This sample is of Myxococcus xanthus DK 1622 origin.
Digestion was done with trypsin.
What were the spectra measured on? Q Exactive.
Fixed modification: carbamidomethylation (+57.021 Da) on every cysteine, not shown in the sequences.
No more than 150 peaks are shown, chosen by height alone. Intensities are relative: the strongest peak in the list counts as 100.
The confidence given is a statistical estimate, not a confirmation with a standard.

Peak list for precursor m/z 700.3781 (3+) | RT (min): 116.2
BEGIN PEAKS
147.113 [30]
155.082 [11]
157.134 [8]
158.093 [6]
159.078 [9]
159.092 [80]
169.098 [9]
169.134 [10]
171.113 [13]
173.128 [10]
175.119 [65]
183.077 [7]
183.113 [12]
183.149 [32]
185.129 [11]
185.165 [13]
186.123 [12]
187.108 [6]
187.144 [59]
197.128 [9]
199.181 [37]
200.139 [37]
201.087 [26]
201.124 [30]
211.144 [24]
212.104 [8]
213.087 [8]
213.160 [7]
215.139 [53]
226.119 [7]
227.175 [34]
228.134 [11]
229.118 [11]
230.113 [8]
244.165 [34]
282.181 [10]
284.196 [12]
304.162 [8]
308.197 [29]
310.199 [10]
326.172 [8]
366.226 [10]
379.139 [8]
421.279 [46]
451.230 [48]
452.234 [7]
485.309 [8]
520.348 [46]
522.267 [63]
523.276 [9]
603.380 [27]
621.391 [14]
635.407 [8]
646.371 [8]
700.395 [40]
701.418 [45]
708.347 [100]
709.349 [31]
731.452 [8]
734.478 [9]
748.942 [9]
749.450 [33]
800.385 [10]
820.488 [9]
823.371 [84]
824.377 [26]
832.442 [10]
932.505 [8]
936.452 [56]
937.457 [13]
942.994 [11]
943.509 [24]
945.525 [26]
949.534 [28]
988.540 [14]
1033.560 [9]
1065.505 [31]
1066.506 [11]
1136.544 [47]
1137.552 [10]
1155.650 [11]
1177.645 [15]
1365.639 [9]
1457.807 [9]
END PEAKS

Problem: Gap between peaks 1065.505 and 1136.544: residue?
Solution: Between the peaks lies a gap of 71.039, matching alanine (A), for which the residue mass is 71.037.

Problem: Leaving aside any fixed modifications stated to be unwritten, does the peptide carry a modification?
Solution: No, there is none to report.

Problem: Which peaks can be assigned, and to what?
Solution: y5 at 708.347, y6 at 823.371, imm W at 159.092, y1 at 175.119, y4 at 522.267, a2 at 187.144, y7 at 936.452, b2 at 215.139, y3 at 451.230, y9 at 1136.544, internal PPLIV at 520.348, internal PPLI at 421.279, internal LI-CO at 199.181, internal LI at 227.175, internal PL-CO at 183.149, y5 M+1 at 709.349, y8 at 1065.505, internal VT at 201.124, internal PPL at 308.197, y6 M+1 at 824.377, internal AE at 201.087, internal PL at 211.144, internal IV-CO at 185.165, y7 M+1 at 937.457, a3 at 284.196, internal VT-H2O at 183.113, y16²⁺ at 942.994, y8 M+1 at 1066.506, internal LD at 229.118, y9 M+1 at 1137.552, internal VT-CO at 173.128, b7 at 734.478, y11 at 1365.639, y4 M+1 at 523.276, b2-H2O at 197.128, y2 at 304.162, internal TQ at 230.113, internal TQ-H2O at 212.104, b6 at 635.407, internal IV at 213.160, y3 M+1 at 452.234, internal AE-H2O at 183.077, y3²⁺ at 226.119, y1-NH3 at 158.093

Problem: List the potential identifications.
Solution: LTPPLIVTQAELDWAFER (99%)

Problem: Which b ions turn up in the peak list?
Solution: b2, b6 and b7.

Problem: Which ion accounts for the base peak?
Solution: The signal at m/z 708.347 corresponds to y5, namely the last 5 residues (WAFER), charge 1+.

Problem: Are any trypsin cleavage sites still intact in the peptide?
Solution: No.